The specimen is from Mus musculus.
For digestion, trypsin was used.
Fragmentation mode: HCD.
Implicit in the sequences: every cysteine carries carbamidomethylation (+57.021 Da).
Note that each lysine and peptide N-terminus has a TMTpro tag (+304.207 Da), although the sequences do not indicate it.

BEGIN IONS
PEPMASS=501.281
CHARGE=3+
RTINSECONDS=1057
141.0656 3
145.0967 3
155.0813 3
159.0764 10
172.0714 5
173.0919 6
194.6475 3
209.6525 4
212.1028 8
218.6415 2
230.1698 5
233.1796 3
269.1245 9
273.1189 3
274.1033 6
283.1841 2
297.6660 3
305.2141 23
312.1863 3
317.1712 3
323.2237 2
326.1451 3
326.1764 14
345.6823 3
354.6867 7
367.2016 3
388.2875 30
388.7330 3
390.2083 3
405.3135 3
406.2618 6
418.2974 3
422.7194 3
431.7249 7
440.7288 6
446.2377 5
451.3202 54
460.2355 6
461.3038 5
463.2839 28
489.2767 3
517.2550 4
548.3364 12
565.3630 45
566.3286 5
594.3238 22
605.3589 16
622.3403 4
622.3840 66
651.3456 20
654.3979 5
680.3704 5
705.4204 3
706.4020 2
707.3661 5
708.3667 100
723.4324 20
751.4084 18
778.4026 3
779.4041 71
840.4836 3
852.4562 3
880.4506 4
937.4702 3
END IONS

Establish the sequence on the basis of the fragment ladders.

Since the precursor at m/z 501.281 has charge 3+, its neutral mass is 1500.821 Da.

y ladder, read from the C-terminal end, beginning with water plus a proton (19.018):
y1 451.3202: +432.3024 = K(+304.21)
y2 565.3630: +114.0428 = N
y3 622.3840: +57.0210 = G
y4 723.4324: +101.0484 = T
Taking the last y ion from MH+ leaves 778.40 = a gap, not read here

From the N-terminus, the b series, with one proton (1.007) as its origin:
b1 406.2618: +405.2545 = T with the terminal +304.21
b2 463.2839: +57.0221 = G
b3 594.3238: +131.0399 = M
b4 651.3456: +57.0218 = G
b5 708.3667: +57.0211 = G
b6 779.4041: +71.0374 = A
b7 880.4506: +101.0465 = T
b8 937.4702: +57.0196 = G
From the last b ion to the whole peptide (MH+, less water): 546.35 = maybe K(+304.21) + N; order not shown

Sequence matched: TGMGGATGNK (theoretical mass 1500.822 Da).

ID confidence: near certain
Annotated peaks:
  141.0656 int. TG-H2O
  145.0967 int. AT-CO
  155.0813 int. AT-H2O
  159.0764 int. TG
  172.0714 int. GN
  173.0919 int. AT
  273.1189 int. TGN
  283.1841 y(2)++
  305.2141 whole tag
  388.7330 y(5)-H2O++
  406.2618 b(1)
  451.3202 y(1)
  463.2839 b(2)
  548.3364 y(2)-NH3
  565.3630 y(2)
  566.3286 a(3)
  594.3238 b(3)
  605.3589 y(3)-NH3
  622.3840 y(3)
  651.3456 b(4)
  680.3704 a(5)
  705.4204 y(4)-H2O
  706.4020 y(4)-NH3
  708.3667 b(5)
  723.4324 y(4)
  751.4084 a(6)
  779.4041 b(6)
  852.4562 a(7)
  880.4506 b(7)
  937.4702 b(8)